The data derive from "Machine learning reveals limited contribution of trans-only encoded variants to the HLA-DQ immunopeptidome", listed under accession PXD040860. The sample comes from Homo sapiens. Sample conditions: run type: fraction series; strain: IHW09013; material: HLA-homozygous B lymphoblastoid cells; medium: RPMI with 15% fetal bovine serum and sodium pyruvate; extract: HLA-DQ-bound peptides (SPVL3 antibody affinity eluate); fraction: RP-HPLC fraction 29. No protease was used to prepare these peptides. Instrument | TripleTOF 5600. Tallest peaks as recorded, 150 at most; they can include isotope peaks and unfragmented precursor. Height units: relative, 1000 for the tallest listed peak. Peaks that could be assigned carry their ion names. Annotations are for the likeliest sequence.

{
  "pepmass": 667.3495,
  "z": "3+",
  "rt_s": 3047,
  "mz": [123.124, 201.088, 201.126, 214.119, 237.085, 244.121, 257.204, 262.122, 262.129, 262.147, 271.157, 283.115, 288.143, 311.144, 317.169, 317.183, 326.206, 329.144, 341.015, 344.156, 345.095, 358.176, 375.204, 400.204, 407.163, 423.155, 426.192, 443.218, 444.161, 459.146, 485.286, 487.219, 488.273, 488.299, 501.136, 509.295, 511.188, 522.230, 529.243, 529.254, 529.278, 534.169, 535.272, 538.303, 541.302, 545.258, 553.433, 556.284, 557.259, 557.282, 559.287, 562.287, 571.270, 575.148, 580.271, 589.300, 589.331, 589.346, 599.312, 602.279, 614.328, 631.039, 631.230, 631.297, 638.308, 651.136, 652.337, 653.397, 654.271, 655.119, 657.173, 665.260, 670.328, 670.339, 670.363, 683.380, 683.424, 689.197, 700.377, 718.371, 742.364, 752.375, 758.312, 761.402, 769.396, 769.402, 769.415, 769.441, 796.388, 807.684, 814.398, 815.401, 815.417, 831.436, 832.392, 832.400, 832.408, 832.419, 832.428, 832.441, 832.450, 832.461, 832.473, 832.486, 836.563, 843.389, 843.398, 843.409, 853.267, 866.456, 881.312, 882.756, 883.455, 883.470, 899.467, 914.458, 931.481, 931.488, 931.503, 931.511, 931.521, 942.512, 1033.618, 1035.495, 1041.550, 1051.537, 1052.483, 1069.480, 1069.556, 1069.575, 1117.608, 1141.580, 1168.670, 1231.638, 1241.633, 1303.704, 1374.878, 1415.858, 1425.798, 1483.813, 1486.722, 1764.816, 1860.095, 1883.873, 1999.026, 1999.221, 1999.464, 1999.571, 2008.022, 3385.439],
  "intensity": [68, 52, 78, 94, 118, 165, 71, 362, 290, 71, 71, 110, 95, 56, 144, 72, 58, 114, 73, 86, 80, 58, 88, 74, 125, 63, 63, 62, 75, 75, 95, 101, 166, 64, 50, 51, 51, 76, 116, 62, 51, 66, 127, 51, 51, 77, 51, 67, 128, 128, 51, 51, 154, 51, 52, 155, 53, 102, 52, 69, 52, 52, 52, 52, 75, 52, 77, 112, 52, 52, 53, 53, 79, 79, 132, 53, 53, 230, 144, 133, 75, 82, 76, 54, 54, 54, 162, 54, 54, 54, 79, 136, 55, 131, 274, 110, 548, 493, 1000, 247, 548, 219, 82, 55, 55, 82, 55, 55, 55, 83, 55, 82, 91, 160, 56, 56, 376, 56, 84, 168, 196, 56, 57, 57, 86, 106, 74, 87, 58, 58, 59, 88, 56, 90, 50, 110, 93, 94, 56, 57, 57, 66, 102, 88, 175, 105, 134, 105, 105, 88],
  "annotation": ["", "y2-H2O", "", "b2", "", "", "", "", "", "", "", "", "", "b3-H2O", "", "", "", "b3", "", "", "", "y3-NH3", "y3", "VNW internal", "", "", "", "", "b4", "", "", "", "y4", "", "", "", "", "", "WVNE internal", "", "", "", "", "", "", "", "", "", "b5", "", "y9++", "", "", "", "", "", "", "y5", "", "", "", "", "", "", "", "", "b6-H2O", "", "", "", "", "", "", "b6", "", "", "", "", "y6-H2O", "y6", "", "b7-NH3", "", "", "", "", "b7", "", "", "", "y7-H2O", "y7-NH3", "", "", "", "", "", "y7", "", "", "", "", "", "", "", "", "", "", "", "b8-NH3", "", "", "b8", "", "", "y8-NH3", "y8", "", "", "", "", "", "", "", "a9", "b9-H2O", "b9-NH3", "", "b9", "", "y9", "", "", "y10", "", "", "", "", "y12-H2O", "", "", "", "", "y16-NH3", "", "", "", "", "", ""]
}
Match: VNDDIIVNWVNETLREA - high
PTMs: none
Elemental formula: C87H138N24O30
Calculated mass: 1999.0011 Da
Matched intensity: 24%
Cleavages seen: 13 of 16
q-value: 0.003
Taxon: Homo sapiens
Precursor neutral mass: 1999.027 Da